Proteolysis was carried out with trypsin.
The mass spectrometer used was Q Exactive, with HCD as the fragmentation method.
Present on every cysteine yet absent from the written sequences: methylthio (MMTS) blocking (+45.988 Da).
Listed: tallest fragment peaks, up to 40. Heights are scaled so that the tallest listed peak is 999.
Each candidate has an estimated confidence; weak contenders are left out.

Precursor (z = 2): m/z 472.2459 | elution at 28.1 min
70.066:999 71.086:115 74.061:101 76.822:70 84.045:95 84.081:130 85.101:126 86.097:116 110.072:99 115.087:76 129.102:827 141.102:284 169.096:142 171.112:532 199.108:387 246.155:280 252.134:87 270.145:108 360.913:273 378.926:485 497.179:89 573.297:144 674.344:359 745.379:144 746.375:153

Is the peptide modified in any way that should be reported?
No modifications to list.

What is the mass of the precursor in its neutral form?
942.477 Da, obtained as 2 × (m/z − 1.00728).

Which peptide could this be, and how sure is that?
TPATTPEAR
Reliability: 99%

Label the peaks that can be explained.
y2 +AR = 246.155, y5 +TPE = 573.297, y6 +T = 674.344, y7 +A = 745.379, b2 +TP = 199.108, b3 +A = 270.145, b3-H2O = 252.134, a1 = 74.061, a2 = 171.112, PA-CO internal = 141.102, PA internal = 169.096, imm(P) = 70.066, imm(E-H2O) = 84.045

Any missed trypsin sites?
Count: 0.

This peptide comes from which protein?
THO complex subunit 2 (THOC2, Q8NI27), residues 1285 to 1293.